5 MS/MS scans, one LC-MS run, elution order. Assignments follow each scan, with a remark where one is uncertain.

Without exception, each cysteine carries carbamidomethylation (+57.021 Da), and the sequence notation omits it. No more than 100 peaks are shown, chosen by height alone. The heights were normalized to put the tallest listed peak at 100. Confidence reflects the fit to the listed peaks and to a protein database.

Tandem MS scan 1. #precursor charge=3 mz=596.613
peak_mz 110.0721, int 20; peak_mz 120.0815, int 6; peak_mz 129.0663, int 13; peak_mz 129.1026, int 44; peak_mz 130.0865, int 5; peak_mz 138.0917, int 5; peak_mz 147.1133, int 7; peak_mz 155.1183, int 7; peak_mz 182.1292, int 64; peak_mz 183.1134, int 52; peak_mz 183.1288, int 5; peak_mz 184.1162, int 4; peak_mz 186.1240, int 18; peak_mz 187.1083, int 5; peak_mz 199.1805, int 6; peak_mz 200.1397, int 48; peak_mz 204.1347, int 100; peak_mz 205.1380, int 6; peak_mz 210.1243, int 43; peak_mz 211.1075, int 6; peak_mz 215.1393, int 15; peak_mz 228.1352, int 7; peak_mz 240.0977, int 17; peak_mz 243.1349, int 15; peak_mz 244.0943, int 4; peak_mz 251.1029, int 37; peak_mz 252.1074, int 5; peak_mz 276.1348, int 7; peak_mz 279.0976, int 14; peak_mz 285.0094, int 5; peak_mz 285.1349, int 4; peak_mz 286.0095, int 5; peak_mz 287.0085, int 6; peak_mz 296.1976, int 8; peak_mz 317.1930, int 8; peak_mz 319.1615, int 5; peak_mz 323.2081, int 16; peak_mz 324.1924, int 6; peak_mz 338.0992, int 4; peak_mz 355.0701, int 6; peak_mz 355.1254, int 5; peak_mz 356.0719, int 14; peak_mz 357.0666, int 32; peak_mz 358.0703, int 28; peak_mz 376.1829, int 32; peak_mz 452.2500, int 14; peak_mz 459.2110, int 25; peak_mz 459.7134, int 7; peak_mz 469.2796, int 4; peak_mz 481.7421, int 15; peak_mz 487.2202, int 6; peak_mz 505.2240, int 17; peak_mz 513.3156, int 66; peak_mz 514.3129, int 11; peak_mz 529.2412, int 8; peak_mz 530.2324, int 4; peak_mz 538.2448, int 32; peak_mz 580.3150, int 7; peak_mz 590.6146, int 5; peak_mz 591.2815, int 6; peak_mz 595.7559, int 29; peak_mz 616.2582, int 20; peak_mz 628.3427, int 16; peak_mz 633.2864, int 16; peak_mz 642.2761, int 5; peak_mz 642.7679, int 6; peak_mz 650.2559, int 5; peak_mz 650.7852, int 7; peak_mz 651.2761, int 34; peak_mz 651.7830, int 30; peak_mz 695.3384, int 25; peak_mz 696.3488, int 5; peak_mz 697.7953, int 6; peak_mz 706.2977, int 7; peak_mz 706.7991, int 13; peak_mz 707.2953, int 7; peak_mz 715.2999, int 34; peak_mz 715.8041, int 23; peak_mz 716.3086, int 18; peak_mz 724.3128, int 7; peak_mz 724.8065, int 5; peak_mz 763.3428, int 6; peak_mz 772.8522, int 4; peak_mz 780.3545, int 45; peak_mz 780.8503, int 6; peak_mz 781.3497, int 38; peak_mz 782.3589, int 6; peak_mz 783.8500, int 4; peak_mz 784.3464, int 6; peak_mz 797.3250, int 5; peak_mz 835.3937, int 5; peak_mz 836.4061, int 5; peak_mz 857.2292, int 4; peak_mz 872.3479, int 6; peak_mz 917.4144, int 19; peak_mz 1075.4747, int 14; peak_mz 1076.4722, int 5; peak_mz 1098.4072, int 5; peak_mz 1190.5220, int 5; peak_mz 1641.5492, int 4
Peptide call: QVIEQN[Deamidated]GTHFQEGDGK
Estimated confidence: 0.98
Also possible: none found
Calculated monoisotopic mass: 1786.8122 Da
Share of listed intensity explained: 56%
From protein: Dystonin (DST, Q03001)
What each peak is: 204.1347 y2, 200.1397 a2, 780.3545 y7, 129.1026 y1-H2O, 210.1243 b2-H2O, 651.2761 y12-NH3 2+, 715.2999 y13-H2O 2+, 538.2448 y10 2+, 376.1829 y4, 651.7830 y12-NH3 2+ M+1, 695.3384 b6-H2O, 459.2110 y8 2+, 715.8041 y13-H2O 2+ M+1, 110.0721 H immonium, 616.2582 y6-NH3, 917.4144 y8, 186.1240 y2-H2O, 716.3086 y13-H2O 2+ M+2, 505.2240 y5, 633.2864 y6, 323.2081 b3-H2O, 243.1349 internal-IE, 215.1393 internal-IE-CO, 452.2500 b4-H2O, 1075.4747 y10, 529.2412 y10-H2O 2+, 276.1348 internal-FQ, 228.1352 b2, 650.7852 y12-H2O 2+, 459.7134 y8 2+ M+1, 724.3128 y13 2+, 580.3150 b5-H2O, 147.1133 y1, 784.3464 b14-NH3 2+, 211.1075 b2-NH3, 487.2202 y5-H2O, 324.1924 b3-NH3, 120.0815 F immonium, 205.1380 y2 M+1, 1076.4722 y10 M+1, 130.0865 y1-NH3, 187.1083 y2-NH3, 590.6146 precursor-H2O 3+, 319.1615 y3, 285.1349 internal-HF, 244.0943 internal-QN[Deamidated], 783.8500 b14-H2O 2+

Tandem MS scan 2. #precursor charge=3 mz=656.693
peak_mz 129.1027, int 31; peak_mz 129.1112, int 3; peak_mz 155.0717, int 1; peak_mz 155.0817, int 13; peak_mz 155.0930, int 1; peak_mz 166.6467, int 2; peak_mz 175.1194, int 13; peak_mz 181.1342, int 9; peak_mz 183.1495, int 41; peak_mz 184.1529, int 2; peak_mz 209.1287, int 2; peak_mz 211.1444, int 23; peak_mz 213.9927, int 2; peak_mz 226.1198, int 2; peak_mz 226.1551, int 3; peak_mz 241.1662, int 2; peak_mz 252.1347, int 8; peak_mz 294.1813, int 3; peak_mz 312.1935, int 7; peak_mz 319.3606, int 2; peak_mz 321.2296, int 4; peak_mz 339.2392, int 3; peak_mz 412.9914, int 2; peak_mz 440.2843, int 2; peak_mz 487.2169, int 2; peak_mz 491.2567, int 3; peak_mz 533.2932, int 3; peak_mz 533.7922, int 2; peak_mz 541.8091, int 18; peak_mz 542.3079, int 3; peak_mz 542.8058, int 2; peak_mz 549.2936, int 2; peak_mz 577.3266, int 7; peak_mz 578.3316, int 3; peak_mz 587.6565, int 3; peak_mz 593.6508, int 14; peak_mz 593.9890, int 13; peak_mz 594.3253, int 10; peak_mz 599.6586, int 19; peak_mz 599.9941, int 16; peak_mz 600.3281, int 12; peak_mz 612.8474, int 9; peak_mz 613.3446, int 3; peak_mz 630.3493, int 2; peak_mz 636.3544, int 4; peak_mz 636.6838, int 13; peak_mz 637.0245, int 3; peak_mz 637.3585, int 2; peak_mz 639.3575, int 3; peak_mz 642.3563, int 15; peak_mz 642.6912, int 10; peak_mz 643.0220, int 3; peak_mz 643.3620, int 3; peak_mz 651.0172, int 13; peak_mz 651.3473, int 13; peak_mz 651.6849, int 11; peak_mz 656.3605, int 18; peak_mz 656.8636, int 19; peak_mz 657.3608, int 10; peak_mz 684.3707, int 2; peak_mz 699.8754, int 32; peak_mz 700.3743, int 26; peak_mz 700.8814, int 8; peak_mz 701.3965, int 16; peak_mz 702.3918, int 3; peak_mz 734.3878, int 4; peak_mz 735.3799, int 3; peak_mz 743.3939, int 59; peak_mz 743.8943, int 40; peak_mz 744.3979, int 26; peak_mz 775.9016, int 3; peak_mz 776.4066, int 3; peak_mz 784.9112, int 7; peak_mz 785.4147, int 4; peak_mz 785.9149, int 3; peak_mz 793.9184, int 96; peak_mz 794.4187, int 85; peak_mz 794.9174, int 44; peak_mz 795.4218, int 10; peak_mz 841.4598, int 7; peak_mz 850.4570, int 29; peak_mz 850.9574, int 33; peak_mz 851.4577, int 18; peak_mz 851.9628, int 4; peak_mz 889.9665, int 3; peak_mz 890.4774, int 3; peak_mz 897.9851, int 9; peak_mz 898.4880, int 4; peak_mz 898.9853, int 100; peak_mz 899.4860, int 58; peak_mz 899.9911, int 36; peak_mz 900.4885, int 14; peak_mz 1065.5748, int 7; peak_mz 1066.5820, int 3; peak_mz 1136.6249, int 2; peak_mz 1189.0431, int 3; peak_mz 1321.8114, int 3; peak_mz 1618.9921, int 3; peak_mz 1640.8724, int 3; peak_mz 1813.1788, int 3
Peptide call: [Carbamyl]-KPLTSSSAAPQRPISTQR
Estimated confidence: 0.99
Also possible: none found
Calculated monoisotopic mass: 1967.0548 Da
Share of listed intensity explained: 79%
From protein: Microtubule-associated protein RP/EB family member 1 (MAPRE1, Q15691)
What each peak is: 898.9853 y17 2+, 793.9184 y15 2+, 794.4187 y15 2+ M+1, 743.3939 y14 2+, 899.4860 y17 2+ M+1, 794.9174 y15 2+ M+2, 183.1495 internal-PL-CO, 743.8943 y14 2+ M+1, 899.9911 y17 2+ M+2, 850.9574 y16 2+ M+1, 699.8754 y13 2+, 850.4570 y16 2+, 744.3979 y14 2+ M+2, 700.3743 y13 2+ M+1, 211.1444 internal-PL, 599.6586 y17 3+, 541.8091 y9 2+, 851.4577 y16 2+ M+2, 599.9941 y17 3+ M+1, 701.3965 y6, 900.4885 y17 2+ M+3, 175.1194 y1, 651.0172 precursor-NH3 3+, 651.3473 precursor-NH3 3+ M+1, 600.3281 y17 3+ M+2, 651.6849 precursor-NH3 3+ M+2, 795.4218 y15 2+ M+3, 612.8474 y11 2+, 252.1347 b2-NH3, 700.8814 y13 2+ M+2, 1065.5748 y9-NH3, 312.1935 internal-PLT, 577.3266 y10 2+, 784.9112 y15-H2O 2+, 841.4598 y16-H2O 2+, 851.9628 y16 2+ M+3, 734.3878 y14-H2O 2+, 785.4147 y15-H2O 2+ M+1, 785.9149 y15-H2O 2+ M+2, 542.3079 y9 2+ M+1, 1066.5820 y9-NH3 M+1, 613.3446 y11 2+ M+1, 294.1813 internal-PLT-H2O, 533.2932 y9-NH3 2+, 491.2567 y4, 684.3707 y6-NH3, 1136.6249 y10-NH3, 533.7922 y9-NH3 2+ M+1, 184.1529 internal-PL-CO M+1, 542.8058 y9 2+ M+2, 226.1198 internal-PQ, 241.1662 a2

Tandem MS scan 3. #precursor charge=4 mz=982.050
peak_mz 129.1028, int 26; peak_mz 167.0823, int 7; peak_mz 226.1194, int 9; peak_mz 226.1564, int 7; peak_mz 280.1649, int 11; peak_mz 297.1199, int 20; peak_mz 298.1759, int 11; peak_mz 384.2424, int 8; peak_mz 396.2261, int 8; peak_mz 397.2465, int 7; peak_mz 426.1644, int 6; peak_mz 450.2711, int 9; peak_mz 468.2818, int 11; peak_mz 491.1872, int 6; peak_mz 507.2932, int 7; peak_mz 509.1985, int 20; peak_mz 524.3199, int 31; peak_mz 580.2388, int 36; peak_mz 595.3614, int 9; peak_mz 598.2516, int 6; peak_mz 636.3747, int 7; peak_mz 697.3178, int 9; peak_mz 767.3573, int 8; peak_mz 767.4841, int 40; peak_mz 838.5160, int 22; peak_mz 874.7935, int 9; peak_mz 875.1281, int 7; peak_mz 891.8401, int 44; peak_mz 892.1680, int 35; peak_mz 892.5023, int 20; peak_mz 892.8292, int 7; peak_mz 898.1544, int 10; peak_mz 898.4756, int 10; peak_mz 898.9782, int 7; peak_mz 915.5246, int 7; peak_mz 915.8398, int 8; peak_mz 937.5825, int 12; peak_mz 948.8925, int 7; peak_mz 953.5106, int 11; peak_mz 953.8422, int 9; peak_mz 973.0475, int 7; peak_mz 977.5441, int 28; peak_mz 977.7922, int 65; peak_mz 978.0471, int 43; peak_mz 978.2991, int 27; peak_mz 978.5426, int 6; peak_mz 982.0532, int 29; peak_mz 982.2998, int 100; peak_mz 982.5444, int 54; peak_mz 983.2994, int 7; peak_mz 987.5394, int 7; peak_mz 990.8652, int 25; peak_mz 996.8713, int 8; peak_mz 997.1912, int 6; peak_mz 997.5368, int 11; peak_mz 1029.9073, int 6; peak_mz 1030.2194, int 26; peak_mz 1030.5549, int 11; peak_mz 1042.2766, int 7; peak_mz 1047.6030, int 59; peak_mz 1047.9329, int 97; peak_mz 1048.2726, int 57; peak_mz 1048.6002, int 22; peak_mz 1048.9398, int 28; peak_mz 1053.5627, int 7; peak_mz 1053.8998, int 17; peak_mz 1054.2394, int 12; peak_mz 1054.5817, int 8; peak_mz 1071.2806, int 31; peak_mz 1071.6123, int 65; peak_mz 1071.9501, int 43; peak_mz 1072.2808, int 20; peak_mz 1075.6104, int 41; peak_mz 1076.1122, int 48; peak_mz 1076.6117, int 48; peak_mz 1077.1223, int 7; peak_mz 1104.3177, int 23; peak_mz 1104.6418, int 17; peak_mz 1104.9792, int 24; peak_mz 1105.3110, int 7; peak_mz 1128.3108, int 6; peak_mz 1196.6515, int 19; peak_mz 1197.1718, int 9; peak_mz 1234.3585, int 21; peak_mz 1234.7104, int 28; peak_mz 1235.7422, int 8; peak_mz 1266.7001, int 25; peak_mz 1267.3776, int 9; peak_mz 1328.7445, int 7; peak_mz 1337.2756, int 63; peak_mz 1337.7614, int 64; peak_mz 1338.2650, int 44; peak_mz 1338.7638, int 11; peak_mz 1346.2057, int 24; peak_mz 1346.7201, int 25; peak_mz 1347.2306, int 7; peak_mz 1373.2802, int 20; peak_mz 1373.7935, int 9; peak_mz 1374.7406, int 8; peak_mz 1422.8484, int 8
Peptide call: QGQETAVAPSLVAPALNKPKKPLTSSSAAPQRPISTQR
Estimated confidence: 0.60
Also possible: anything else (0.40)
What each peak is: 982.2998 precursor 4+ M+1, 1047.9329 y30 3+ M+1, 1071.6123 y31 3+ M+1, 977.7922 precursor-NH3 4+, 1337.2756 y25 2+, 1047.6030 y30 3+, 1048.2726 y30 3+ M+2, 982.5444 precursor 4+ M+2, 1076.1122 y20 2+ M+1, 1076.6117 y20 2+ M+2, 891.8401 y25 3+, 1071.9501 y31 3+ M+2, 978.0471 precursor-NH3 4+ M+1, 1075.6104 y20 2+, 892.1680 y25 3+ M+1, 1071.2806 y31 3+, 524.3199 internal-PALNK, 982.0532 precursor 4+, 977.5441 precursor-H2O 4+, 978.2991 precursor-NH3 4+ M+2, 1104.3177 y32 3+, 1048.6002 y30 3+ M+3, 892.5023 y25 3+ M+2, 1072.2808 y31 3+ M+3, 297.1199 b3-NH3, 1196.6515 y22 2+, 298.1759 internal-PSL, 280.1649 internal-PSL-H2O, 468.2818 internal-PSLVA, 697.3178 b7-NH3, 767.3573 b8-H2O, 396.2261 internal-PALN, 1077.1223 y20 2+ M+3, 1328.7445 y25-NH3 2+, 397.2465 internal-PSLV, 892.8292 y25 3+ M+3, 915.5246 y26 3+, 598.2516 b6-NH3, 426.1644 b4-NH3, 978.5426 precursor-NH3 4+ M+3

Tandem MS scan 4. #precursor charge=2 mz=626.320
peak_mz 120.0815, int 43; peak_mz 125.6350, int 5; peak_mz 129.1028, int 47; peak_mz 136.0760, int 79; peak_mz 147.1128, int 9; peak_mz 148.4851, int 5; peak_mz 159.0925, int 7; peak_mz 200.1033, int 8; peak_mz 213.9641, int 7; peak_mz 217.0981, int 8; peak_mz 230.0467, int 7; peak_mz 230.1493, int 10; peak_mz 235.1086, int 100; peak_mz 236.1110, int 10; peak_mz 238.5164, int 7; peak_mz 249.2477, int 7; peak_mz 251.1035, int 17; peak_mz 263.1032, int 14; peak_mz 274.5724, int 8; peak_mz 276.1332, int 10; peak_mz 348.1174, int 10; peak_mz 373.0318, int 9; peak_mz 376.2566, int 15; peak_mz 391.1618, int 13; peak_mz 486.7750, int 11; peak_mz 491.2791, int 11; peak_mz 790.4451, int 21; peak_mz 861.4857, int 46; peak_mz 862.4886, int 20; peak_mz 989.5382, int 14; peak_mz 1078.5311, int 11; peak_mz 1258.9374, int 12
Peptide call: DFQAWLDTKK
Estimated confidence: 0.90
Also possible: none found
Calculated monoisotopic mass: 1250.6295 Da
Share of listed intensity explained: 66%
From protein: Dystonin (DST, Q03001)
What each peak is: 235.1086 a2, 129.1028 y1-H2O, 861.4857 y7, 120.0815 F immonium, 790.4451 y6, 862.4886 y7 M+1, 376.2566 y3, 989.5382 y8, 263.1032 b2, 391.1618 b3, 491.2791 y4, 276.1332 internal-FQ, 230.1493 internal-TK, 236.1110 a2 M+1, 147.1128 y1, 200.1033 internal-QA, 159.0925 W immonium

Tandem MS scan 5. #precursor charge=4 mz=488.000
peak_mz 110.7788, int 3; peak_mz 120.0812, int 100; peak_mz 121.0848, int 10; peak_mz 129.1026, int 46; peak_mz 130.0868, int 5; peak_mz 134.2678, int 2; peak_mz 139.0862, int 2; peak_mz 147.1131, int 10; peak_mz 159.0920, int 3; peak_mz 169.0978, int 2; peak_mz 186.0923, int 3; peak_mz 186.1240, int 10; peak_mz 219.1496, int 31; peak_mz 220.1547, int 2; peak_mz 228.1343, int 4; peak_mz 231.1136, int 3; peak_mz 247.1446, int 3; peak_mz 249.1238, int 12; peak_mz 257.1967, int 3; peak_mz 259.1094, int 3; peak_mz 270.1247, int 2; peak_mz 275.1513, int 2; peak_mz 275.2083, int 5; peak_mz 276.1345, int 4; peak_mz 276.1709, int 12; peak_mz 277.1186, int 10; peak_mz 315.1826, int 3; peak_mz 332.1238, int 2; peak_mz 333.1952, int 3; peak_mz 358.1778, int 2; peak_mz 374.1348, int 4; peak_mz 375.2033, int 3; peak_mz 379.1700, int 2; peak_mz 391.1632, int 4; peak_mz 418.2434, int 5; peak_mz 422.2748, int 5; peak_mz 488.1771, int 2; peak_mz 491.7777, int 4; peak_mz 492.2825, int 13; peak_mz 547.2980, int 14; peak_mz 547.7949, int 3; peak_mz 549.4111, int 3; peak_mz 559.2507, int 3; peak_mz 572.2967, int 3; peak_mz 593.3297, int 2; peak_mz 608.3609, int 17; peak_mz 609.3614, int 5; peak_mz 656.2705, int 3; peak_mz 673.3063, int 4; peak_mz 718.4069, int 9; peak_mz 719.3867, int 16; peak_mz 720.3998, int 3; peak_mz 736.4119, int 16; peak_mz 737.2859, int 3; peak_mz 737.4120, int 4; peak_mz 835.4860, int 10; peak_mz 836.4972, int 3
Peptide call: GKFQDNFEFVQWFKK picked at isotope +1
Estimated confidence: 0.90
Also possible: none found
Calculated monoisotopic mass: 1946.9679 Da
Share of listed intensity explained: 87%
From protein: Microtubule-associated protein RP/EB family member 1 (MAPRE1, Q15691)
What each peak is: 120.0812 F immonium, 129.1026 y1-H2O, 219.1496 internal-FV-CO, 608.3609 y4, 719.3867 y5-NH3, 736.4119 y5, 547.2980 y8-H2O 2+, 492.2825 y7 2+ M+1, 249.1238 internal-FE-CO, 276.1709 internal-KF, 277.1186 internal-FE, 121.0848 F immonium M+1, 835.4860 y6, 186.1240 b2, 147.1131 y1, 609.3614 y4 M+1, 422.2748 y3, 418.2434 y6 2+, 275.2083 y2, 130.0868 y1-NH3, 737.4120 y5 M+1, 276.1345 internal-FQ, 491.7777 y7 2+, 673.3063 b6-NH3, 391.1632 internal-FQD, 228.1343 internal-VQ, 375.2033 internal-FVQ, 547.7949 y8-H2O 2+ M+1, 333.1952 b3, 247.1446 internal-FV, 159.0920 W immonium, 257.1967 y2-H2O, 259.1094 internal-FE-H2O, 315.1826 b3-H2O, 559.2507 b5-NH3, 220.1547 internal-FV-CO M+1, 169.0978 b2-NH3

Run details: The sample comes from Homo sapiens. Cleaved with trypsin. Fragmentation used: HCD.